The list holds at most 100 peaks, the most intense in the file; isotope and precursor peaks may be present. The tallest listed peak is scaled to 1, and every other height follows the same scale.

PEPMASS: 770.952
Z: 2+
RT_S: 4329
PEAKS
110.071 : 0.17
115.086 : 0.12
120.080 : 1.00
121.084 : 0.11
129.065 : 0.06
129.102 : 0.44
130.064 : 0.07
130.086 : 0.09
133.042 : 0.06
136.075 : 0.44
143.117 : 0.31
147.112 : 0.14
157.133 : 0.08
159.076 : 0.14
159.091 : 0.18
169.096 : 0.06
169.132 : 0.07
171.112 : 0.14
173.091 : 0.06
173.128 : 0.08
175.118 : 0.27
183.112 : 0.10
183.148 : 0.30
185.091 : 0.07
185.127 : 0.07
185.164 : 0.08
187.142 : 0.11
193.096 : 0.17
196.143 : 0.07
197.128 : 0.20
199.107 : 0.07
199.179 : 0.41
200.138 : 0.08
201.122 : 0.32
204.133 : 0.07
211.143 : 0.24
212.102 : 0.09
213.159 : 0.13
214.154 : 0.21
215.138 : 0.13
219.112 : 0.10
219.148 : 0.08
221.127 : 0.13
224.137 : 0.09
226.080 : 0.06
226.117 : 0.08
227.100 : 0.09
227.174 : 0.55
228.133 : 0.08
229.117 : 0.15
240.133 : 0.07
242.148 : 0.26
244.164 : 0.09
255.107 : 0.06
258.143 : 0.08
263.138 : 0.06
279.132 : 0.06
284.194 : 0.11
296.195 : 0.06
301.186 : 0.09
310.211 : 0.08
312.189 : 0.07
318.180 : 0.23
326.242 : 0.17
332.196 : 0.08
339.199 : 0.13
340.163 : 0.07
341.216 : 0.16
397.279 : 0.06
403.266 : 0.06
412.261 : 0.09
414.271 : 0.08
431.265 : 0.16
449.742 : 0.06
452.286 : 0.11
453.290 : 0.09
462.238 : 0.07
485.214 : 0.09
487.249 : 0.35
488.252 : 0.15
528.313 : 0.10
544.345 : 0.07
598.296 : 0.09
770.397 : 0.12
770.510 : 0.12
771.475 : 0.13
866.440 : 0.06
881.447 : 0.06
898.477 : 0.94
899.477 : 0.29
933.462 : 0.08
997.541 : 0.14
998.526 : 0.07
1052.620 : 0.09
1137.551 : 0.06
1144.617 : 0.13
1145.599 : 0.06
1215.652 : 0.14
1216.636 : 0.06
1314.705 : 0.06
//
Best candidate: ILVAFVPC[Carbamidomethyl]INLGPK (0.99)
Elemental formula: C73H121N17O17S; Intensity explained: 42%; Protein match: Uncharacterized protein (PTTT1_LOCUS44295, A0A8J9X781); Organism: Phaeodactylum tricornutum
Peak assignments:
m/z 147.112: y1
m/z 244.164: y2
m/z 301.186: y3
m/z 414.271: y4
m/z 528.313: y5
m/z 898.477: y8
m/z 449.742: y8^2
m/z 997.541: y9
m/z 1144.617: y10
m/z 1215.652: y11
m/z 1314.705: y12
m/z 227.174: b2
m/z 326.242: b3
m/z 397.279: b4
m/z 544.345: b5
m/z 129.102: y1-H2O
m/z 130.086: y1-NH3
m/z 881.447: y8-NH3
m/z 199.179: a2
m/z 284.194: int LVA
m/z 318.180: int VAF
m/z 341.216: int INL
m/z 431.265: int LVAF
m/z 485.214: int PC[Carbamidomethyl]IN
m/z 598.296: int PC[Carbamidomethyl]INL
m/z 120.080: Imm-F
m/z 133.042: Imm-C(cam)
m/z 121.084: Imm-F iso1
m/z 899.477: y8 iso1

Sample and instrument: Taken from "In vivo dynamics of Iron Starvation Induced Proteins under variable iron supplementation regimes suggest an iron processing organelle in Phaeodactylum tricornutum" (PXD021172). Species of origin: Phaeodactylum tricornutum. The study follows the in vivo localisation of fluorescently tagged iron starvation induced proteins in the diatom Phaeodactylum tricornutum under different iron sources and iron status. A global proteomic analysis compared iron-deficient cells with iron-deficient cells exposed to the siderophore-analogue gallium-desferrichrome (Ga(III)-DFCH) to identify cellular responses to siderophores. Experimental condition: material: cells. The protease used was trypsin. The instrument used was Q Exactive Plus.